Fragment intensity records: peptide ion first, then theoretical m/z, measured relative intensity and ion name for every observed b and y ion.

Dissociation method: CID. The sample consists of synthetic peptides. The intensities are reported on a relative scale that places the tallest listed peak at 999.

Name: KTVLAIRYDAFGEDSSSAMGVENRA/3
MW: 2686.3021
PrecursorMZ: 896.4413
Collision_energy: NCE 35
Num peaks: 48
360.199 172 y3
489.242 276 y4
511.240 999 y10^2
513.340 69 b5
530.811 138 b9^2
554.756 34 y11^2
566.330 69 b10^2
588.310 138 y5
626.424 69 b6
639.864 172 b11^2
645.331 792 y6
668.375 103 b12^2
676.791 69 y13^2
732.896 241 b13^2
776.372 586 y7
778.836 172 y15^2
782.525 207 b7
790.409 758 b14^2
814.354 69 y16^2
833.925 344 b15^2
847.409 344 y8
877.441 310 b16^2
920.957 103 b17^2
934.441 344 y9
945.588 34 b8
953.400 34 y18^2
956.476 517 b18^2
1021.473 517 y10
1031.450 103 y19^2
1050.507 241 b20^2
1060.615 138 b9
1087.992 103 y20^2
1100.041 517 b21^2
1108.505 344 y11
1123.511 310 y21^2
1131.652 138 b10
1164.562 241 b22^2
1180.053 103 y22^2
1221.584 69 b23^2
1223.532 207 y12
1229.587 379 y23^2
1278.720 69 b11
1280.111 276 y24^2
1335.742 34 b12
1352.575 34 y13
1409.596 103 y14
1464.785 34 b13
1627.702 69 y16

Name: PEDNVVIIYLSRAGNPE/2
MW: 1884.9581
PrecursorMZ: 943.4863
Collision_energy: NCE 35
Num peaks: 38
342.130 110 b3
359.156 180 y3
416.178 20 y4
456.173 70 b4
487.215 150 y5
503.751 30 y9^2
555.241 250 b5
616.835 60 y11^2
643.316 360 y6
654.309 280 b6
666.370 40 y12^2
700.383 150 b12^2
715.904 80 y13^2
730.348 539 y7
735.901 50 b13^2
764.412 200 b14^2
767.393 230 b7
772.925 110 y14^2
821.433 999 b15^2
830.439 80 y15^2
843.432 470 y8
869.960 390 b16^2
880.477 360 b8
894.960 120 y16^2
1006.495 949 y9
1043.541 240 b9
1119.579 779 y10
1156.625 160 b10
1232.663 629 y11
1243.657 180 b11
1331.732 480 y12
1399.758 500 b12
1430.800 40 y13
1470.795 160 b13
1527.817 380 b14
1544.843 50 y14
1641.859 579 b15
1659.870 20 y15

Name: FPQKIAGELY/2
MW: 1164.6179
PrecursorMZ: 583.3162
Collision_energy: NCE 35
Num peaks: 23
182.081 80 y1
245.128 50 b2
295.165 220 y2
343.205 20 b6^2
371.716 100 b7^2
373.187 40 b3
424.208 10 y3
436.237 110 b8^2
461.256 50 y8^2
481.229 50 y4
492.779 609 b9^2
501.282 120 b4
509.782 999 y9^2
552.266 80 y5
614.366 120 b5
665.350 30 y6
685.403 240 b6
742.425 40 b7
793.445 130 y7
871.467 430 b8
921.504 140 y8
984.551 290 b9
1018.557 30 y9

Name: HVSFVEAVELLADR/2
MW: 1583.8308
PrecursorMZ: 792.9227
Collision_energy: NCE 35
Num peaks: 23
237.135 110 b2
324.167 20 b3
361.183 40 y3
471.235 40 b4
474.267 50 y4
570.303 90 b5
587.351 100 y5
699.346 90 b6
716.394 140 y6
770.383 80 b7
815.462 110 y7
869.452 90 b8
886.499 180 y8
998.494 70 b9
1015.542 310 y9
1111.578 50 b10
1114.610 160 y10
1224.662 60 b11
1261.679 140 y11
1295.699 20 b12
1348.711 999 y12
1410.726 40 b13
1447.779 80 y13